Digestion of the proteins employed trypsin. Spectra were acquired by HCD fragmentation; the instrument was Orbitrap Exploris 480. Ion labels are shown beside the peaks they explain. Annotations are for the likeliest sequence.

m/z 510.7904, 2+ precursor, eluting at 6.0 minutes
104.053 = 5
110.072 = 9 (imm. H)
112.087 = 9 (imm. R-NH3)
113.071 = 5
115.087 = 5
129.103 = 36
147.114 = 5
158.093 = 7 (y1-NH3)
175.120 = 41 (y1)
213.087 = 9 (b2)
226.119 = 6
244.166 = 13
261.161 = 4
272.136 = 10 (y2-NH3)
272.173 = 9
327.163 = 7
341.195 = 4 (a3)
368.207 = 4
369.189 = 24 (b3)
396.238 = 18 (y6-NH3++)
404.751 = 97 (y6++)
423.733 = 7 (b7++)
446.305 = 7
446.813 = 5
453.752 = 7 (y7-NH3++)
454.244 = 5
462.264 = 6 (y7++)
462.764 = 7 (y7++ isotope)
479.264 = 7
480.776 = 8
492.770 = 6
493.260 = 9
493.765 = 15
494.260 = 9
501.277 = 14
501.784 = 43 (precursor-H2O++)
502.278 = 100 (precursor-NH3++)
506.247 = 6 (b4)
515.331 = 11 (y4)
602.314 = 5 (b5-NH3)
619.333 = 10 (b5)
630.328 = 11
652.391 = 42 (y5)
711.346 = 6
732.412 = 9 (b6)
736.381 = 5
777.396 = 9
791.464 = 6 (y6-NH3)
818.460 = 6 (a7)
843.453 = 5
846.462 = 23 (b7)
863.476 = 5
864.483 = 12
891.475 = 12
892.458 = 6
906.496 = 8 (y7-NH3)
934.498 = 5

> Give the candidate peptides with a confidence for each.
PDRHLINR - near certain, 99%

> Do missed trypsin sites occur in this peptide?
After R3; 1 in total.

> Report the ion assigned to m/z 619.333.
The ion observed at m/z 619.333 is b5. It represents the first 5 residues (PDRHL), charge 1+.

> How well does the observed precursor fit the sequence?
By calculation the m/z is 510.7885, which means an error of +3.7 ppm.

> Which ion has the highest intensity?
Assignment for m/z 502.278: precursor-NH3++, i.e. the whole peptide after loss of ammonia.